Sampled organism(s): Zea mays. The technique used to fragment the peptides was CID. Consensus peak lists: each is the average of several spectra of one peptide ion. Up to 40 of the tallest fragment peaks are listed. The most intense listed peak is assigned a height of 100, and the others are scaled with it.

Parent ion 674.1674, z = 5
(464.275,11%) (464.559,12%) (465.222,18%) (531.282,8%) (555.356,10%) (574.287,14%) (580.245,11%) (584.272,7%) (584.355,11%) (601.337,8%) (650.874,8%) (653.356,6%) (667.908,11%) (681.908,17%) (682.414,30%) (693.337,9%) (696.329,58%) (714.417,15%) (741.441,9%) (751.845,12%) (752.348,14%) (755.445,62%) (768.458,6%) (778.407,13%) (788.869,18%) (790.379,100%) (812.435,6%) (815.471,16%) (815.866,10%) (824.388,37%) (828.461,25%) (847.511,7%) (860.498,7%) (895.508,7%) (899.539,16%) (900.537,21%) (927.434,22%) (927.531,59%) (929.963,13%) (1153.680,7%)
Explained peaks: 464.28 (b8^2+), 464.56 (y12^3+), 465.22 (internal PMVH), 580.25 (y5), 601.34 (b5), 681.91 (b12^2+), 693.34 (y6), 696.33 (y12^2+), 714.42 (b6), 751.85 (y13-NH3^2+), 752.35 (y13-NH3^2+ isotope), 755.45 (b13^2+), 788.87 (y14^2+), 790.38 (y7), 815.87 (y15-NH3^2+), 824.39 (y15^2+), 828.46 (b7), 860.50 (b15^2+), 899.54 (a8), 927.43 (y8), 927.53 (b8)
Candidate peptides:
- FRPLSLNVPKPLFPIAGQPMVHHPISAC[+57.0215]SR (90%)
Molecular formula: C154H244N44O37S2 | Monoisotopic mass: 3365.8005 Da | Matched intensity: 72%